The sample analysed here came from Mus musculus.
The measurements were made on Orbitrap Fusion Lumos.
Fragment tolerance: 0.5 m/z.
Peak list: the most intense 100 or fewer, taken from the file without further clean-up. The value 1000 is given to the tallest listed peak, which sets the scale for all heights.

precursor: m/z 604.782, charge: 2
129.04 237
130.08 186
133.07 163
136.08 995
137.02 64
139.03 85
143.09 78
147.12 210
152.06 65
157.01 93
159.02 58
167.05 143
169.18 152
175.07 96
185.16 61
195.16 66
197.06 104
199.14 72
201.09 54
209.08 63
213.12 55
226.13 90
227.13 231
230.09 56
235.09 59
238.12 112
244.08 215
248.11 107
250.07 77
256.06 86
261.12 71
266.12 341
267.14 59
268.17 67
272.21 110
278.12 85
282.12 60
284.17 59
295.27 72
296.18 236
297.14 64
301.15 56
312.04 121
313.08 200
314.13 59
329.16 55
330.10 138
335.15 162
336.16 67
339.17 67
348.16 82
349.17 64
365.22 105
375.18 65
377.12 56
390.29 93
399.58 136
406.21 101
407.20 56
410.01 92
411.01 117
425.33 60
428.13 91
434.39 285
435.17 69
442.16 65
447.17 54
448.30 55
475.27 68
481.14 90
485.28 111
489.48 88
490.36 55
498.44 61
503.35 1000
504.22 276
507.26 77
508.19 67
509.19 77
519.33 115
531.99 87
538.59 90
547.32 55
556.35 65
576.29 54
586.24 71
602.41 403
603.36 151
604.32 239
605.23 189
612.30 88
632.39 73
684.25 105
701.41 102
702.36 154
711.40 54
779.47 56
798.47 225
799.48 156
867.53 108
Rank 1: ELPSKQDS(ph)PK - firm
Modified residues: phosphorylation on S8
Explained intensity: 15%
Bond coverage: 3 of 9
Measured neutral mass: 1207.549 Da
Residues the ladder does not order: E1-D7
What each peak is: 129.04 [y1-H2O] | 227.13 [y2-NH3] | 798.47 [b7] | 244.08 [y2] | 147.12 [y1] | 313.08 [y3-H3PO4] | 411.01 [y3] | 867.53 [b8-H3PO4] | 684.25 [y6-H3PO4] | 428.13 [y4-H3PO4] | 509.19 [y4-NH3] | 556.35 [y5-H3PO4]